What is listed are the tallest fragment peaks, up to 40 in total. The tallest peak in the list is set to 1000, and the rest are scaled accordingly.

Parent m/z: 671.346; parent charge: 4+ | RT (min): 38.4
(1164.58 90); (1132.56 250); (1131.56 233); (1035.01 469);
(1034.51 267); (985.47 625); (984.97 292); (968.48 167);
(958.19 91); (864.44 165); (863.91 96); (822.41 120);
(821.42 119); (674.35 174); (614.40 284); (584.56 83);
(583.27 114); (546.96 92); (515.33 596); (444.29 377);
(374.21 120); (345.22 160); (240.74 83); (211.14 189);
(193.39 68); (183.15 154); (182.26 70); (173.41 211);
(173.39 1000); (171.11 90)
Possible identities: unidentified
Precursor neutral mass: 2681.355 Da

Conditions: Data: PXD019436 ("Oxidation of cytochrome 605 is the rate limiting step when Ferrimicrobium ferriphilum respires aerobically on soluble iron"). Biological source: Ferrimicrobium acidiphilum DSM 19497. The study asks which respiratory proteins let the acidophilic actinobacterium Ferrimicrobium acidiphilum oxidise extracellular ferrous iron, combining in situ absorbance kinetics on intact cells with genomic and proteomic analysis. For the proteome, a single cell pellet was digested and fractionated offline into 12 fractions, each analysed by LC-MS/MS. The sample: run type: fraction series; strain: DSM 19497; material: cells; fraction: basic reverse phase fraction 05. The sample was digested using trypsin. Instrument used: Orbitrap Fusion. Fragmentation used: HCD.